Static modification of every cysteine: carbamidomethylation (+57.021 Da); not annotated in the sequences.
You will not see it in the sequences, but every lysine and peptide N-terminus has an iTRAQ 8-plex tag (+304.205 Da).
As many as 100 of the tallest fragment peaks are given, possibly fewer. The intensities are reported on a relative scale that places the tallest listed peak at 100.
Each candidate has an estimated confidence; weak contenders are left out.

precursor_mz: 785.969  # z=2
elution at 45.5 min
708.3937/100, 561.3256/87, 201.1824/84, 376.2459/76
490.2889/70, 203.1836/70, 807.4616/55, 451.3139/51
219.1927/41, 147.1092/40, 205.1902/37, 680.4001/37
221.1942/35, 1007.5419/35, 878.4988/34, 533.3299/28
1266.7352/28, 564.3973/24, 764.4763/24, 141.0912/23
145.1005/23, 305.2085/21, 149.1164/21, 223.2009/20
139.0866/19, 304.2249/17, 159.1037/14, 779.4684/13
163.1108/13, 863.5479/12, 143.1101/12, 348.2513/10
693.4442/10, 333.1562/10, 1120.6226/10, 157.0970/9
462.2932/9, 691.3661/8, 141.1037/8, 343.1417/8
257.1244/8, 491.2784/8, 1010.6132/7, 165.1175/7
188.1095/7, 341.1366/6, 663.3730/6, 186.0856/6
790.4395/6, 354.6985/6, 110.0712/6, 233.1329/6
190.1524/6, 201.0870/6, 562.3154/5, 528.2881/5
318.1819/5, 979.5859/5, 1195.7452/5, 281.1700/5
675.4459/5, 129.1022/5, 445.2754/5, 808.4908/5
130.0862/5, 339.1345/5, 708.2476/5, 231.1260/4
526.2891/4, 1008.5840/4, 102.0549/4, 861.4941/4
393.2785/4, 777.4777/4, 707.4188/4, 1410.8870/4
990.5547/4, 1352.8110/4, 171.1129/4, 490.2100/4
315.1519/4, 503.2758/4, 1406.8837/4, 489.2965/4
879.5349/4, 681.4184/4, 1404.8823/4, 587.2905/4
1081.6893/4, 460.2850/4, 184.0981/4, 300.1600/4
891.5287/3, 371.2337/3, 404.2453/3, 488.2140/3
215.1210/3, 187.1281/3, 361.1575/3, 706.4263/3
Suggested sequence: ANAFVAELK
Confidence: 99%
Monoisotopic mass: 1569.9340 Da
Intensity explained: 50%
Bond coverage: 8 of 8
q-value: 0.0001
Protein: Malate dehydrogenase (MDH2, A0A8C2S6Z1)
Location: 185-193
Precursor neutral mass: 1569.923 Da
Residues the ladder does not order: none
Labelled peaks:
| m/z | ion |
|---|---|
| 451.3139 | y1 |
| 564.3973 | y2 |
| 693.4442 | y3 |
| 764.4763 | y4 |
| 863.5479 | y5 |
| 1010.6132 | y6 |
| 376.2459 | b1 |
| 490.2889 | b2 |
| 561.3256 | b3 |
| 708.3937 | b4 |
| 807.4616 | b5 |
| 878.4988 | b6 |
| 1007.5419 | b7 |
| 1120.6226 | b8 |
| 691.3661 | b4-17 |
| 790.4395 | b5-17 |
| 348.2513 | a1 |
| 462.2932 | a2 |
| 533.3299 | a3 |
| 680.4001 | a4 |
| 779.4684 | a5 |
| 171.1129 | int VA |
| 186.0856 | int NA |
| 201.0870 | int AE |
| 318.1819 | int AFV |
| 333.1562 | int NAF |
| 102.0549 | E immonium |
| 305.2085 | cleaved tag |

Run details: Material from Capra hircus was analysed. Sample conditions: strain: Anhui white goat; material: ovary; itraq mix: prepubertal and pubertal ovaries. The enzyme used for digestion was trypsin. Data acquired on Q Exactive HF.